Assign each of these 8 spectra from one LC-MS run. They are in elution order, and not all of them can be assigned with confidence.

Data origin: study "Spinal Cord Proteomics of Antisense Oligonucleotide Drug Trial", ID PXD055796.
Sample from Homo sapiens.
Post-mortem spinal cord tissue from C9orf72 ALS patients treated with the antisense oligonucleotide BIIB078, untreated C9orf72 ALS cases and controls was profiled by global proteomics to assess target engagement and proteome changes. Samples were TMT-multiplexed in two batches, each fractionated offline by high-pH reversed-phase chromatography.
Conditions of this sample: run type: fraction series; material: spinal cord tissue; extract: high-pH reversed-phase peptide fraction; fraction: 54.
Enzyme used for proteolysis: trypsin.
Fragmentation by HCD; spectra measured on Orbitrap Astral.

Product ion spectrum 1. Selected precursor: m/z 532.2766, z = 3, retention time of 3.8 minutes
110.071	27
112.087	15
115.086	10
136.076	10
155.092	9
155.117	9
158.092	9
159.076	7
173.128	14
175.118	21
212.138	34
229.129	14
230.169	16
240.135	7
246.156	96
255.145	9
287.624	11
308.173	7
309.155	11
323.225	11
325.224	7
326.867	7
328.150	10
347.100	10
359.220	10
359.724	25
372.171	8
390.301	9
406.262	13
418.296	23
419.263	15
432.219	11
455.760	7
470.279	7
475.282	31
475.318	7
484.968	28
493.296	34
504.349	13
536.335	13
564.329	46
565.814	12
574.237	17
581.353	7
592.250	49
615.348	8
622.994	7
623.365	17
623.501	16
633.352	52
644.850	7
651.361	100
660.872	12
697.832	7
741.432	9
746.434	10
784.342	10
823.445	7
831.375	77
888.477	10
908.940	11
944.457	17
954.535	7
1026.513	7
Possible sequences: unknown
Observed mass: 1593.808 Da

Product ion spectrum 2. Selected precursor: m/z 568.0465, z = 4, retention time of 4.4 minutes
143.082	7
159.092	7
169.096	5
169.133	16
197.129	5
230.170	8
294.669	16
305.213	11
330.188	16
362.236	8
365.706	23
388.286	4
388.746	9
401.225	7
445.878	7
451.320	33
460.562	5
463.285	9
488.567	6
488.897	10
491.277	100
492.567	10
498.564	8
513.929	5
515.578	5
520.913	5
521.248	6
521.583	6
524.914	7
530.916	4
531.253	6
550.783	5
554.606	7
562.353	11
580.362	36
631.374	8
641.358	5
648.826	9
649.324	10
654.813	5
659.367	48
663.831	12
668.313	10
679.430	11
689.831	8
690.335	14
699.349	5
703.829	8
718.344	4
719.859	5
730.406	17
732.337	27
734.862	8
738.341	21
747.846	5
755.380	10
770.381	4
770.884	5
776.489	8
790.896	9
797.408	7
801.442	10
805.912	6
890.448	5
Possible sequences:
* (+304.21)-GEPAAAAAPEAGASPVEK(+304.21) with a calcium ion in place of two protons (+37.947 Da) (unlocalised) [fairly confident]
Protein: Myristoylated alanine-rich C-kinase substrate (MARCKS, P29966) | Taxon: Homo sapiens | Observed mass: 2268.157 Da
Ion assignments:
143.082 → internal AA
169.096 → internal PA
169.133 → internal PV-CO
197.129 → internal PV
305.213 → cleaved tag
362.236 → b1
388.746 → y4²⁺
451.320 → y1
463.285 → a2
491.277 → b2
562.353 → y2-H2O
580.362 → y2
631.374 → a4
641.358 → b4-H2O
659.367 → b4
663.831 → y10²⁺
679.430 → y3
699.349 → y11²⁺
730.406 → b5
734.862 → y12²⁺
770.381 → y13²⁺
770.884 → y13²⁺ M+1
776.489 → y4
801.442 → b6
805.912 → y14²⁺

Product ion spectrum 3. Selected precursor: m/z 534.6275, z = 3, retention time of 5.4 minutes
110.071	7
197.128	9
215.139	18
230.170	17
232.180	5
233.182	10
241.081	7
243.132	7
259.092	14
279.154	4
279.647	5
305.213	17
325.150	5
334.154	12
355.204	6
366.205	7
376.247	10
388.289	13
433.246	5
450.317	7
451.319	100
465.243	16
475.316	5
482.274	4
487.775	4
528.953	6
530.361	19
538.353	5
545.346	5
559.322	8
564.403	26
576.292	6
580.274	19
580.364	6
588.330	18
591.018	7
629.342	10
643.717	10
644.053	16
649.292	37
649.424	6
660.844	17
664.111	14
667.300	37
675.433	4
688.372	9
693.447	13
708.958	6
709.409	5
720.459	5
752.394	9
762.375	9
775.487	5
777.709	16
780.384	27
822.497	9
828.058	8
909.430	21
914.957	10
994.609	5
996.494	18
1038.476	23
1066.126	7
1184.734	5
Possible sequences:
* (+304.21)-C(+57.02)N(+0.98)SLEEIK(+304.21) [confident]
PTMs: a TMTpro tag on the N-terminus, carbamidomethylation on C1, deamidation on N2 and a TMTpro tag on K8 | Explained intensity: 53% | Protein: Spectrin alpha chain, non-erythrocytic 1 (SPTAN1, Q13813) | Taxon: Homo sapiens | Observed mass: 1600.861 Da
Ion assignments:
215.139 → internal LE-CO
241.081 → internal EE-H2O
243.132 → internal LE
259.092 → internal EE
305.213 → cleaved tag
451.319 → y1
465.243 → b1
528.953 → parent-NH3³⁺
564.403 → y2
580.274 → b2
649.292 → b3-H2O
667.300 → b3
675.433 → y3-H2O
693.447 → y3
752.394 → a4
762.375 → b4-H2O
780.384 → b4
822.497 → y4
909.430 → b5
1038.476 → b6

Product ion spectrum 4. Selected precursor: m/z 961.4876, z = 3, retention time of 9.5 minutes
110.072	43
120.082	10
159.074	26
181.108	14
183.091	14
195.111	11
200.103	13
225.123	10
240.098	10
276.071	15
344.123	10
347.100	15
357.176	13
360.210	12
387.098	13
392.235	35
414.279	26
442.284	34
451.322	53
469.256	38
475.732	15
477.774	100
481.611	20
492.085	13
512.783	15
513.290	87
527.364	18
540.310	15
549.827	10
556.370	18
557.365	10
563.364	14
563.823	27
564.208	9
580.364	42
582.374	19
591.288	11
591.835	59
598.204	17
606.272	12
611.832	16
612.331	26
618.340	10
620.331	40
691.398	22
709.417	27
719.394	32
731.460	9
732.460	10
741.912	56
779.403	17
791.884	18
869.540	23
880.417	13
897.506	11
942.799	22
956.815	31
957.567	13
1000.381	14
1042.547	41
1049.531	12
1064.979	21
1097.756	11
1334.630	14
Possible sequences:
* (+304.21)-HILDGNAVDLQAEC(+57.02)DAFEEK(+304.21) [fairly confident]
PTMs: a TMTpro tag on the N-terminus, carbamidomethylation on C14 and a TMTpro tag on K20 | Explained intensity: 43% | Protein: Glucosamine-6-phosphate deaminase 1 (GNPDA1, P46926) | Taxon: Homo sapiens | Observed mass: 2881.441 Da
Ion assignments:
110.072 → imm(H)
120.082 → imm(F)
200.103 → internal QA
357.176 → internal DLQ
392.235 → b4²⁺
414.279 → a1
451.322 → y1
469.256 → b6-NH3²⁺
477.774 → b6²⁺
513.290 → b7²⁺
527.364 → a2
580.364 → y2
611.832 → b9-NH3²⁺
620.331 → b9²⁺
691.398 → y3-H2O
709.417 → y3
1042.547 → y6

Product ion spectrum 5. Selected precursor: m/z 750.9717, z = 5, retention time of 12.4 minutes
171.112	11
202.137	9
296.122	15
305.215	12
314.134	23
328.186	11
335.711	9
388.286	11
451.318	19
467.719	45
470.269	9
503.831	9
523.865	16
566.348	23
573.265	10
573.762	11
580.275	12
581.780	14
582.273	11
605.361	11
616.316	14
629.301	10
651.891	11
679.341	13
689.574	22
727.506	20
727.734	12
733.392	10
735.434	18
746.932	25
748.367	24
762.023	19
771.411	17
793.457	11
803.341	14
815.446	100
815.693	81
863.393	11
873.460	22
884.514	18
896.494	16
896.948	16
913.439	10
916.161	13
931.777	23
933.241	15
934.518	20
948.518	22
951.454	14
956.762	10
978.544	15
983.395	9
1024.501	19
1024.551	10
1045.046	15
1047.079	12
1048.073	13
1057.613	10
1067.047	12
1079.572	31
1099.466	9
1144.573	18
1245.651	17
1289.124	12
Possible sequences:
* (+304.21)-C(+57.02)DPDAARAIVDALPPPC(+57.02)ESAC(+57.02)TVPTDVDK(+304.21) at M+2 [tentative]
Observed mass: 3749.822 Da (M+2 peak)
Ion assignments:
305.215 → cleaved tag
451.318 → y1
566.348 → y2
580.275 → b2
863.393 → b5
978.544 → y6

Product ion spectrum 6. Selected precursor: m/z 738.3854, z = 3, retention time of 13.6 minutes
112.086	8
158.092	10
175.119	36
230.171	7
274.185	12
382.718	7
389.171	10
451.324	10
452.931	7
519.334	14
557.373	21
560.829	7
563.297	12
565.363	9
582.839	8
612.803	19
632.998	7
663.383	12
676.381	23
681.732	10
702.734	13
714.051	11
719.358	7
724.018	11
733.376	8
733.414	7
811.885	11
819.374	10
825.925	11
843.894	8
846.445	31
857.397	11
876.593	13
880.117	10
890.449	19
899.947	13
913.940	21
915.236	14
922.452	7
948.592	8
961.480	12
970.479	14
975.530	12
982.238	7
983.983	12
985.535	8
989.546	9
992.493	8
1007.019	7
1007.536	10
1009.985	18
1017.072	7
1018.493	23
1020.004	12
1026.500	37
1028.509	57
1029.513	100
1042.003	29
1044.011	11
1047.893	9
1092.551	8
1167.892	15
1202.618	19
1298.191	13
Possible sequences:
* (+304.21)-EELIAELQDC(+57.02)EGLIVR with a sodium ion in place of a proton (+21.982 Da) (unlocalised) [fairly confident]
Protein: D-3-phosphoglycerate dehydrogenase (PHGDH, O43175) | Taxon: Homo sapiens | Observed mass: 2212.134 Da
Ion assignments:
112.086 → imm(R-NH3)
158.092 → y1-NH3
175.119 → y1
274.185 → y2
557.373 → y5
563.297 → b2
612.803 → y10²⁺
676.381 → b3
825.925 → y14²⁺
846.445 → y7
890.449 → y15²⁺
989.546 → b6

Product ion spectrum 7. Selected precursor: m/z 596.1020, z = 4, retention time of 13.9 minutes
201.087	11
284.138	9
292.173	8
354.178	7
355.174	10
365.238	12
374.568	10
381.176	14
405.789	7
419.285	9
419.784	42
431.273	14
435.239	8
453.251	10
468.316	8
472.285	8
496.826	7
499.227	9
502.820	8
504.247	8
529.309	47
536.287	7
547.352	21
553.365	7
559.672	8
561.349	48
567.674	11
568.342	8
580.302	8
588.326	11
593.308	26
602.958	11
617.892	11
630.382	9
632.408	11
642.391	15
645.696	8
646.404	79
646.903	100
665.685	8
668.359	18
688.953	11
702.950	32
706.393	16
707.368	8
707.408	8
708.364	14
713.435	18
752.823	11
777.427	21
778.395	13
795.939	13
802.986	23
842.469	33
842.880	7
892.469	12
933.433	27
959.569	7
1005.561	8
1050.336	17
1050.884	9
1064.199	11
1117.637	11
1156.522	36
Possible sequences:
* (+304.21)-TK(+304.21)PWIGLAEALGTLM(+15.99)R [confident]
PTMs: a TMTpro tag on the N-terminus, a TMTpro tag on K2 and oxidation on M15 | Explained intensity: 51% | Protein: D-3-phosphoglycerate dehydrogenase (PHGDH, O43175) | Taxon: Homo sapiens | Observed mass: 2380.379 Da
Ion assignments:
419.784 → b2²⁺
435.239 → y3
468.316 → b3²⁺
472.285 → y4-CH4SO
529.309 → y5-CH4SO
536.287 → y4
561.349 → b4²⁺
593.308 → y5
617.892 → b5²⁺
642.391 → y6-CH4SO
646.404 → b6²⁺
646.903 → b6²⁺ M+1
702.950 → b7²⁺
706.393 → y6
713.435 → y7-CH4SO
777.427 → y7
802.986 → b9²⁺
842.469 → y8-CH4SO

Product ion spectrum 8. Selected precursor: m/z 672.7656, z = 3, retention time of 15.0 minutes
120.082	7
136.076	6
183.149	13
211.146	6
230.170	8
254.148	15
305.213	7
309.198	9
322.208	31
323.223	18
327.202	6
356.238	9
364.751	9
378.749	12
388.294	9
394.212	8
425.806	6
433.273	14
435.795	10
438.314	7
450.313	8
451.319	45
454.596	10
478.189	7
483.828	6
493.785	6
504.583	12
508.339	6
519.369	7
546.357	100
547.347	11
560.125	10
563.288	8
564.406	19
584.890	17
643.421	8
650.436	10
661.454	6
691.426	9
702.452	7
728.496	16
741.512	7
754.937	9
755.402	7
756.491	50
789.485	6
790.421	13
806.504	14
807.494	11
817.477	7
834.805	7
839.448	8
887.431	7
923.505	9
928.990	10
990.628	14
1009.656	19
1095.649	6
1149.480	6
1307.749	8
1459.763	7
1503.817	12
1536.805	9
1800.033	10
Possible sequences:
* (+304.21)-GALPLLR(+0.98)LANQLK(+304.21) [confident]
PTMs: a TMTpro tag on the N-terminus, citrullination on R7 and a TMTpro tag on K13 | Explained intensity: 36% | Protein: Solute carrier family 12 member 9 (SLC12A9, Q9BXP2) | Taxon: Homo sapiens | Observed mass: 2015.275 Da
Ion assignments:
305.213 → cleaved tag
433.273 → b2
451.319 → y1
546.357 → b3
564.406 → y2
728.496 → a5
756.491 → b5
789.485 → y4-NH3
806.504 → y4
990.628 → y6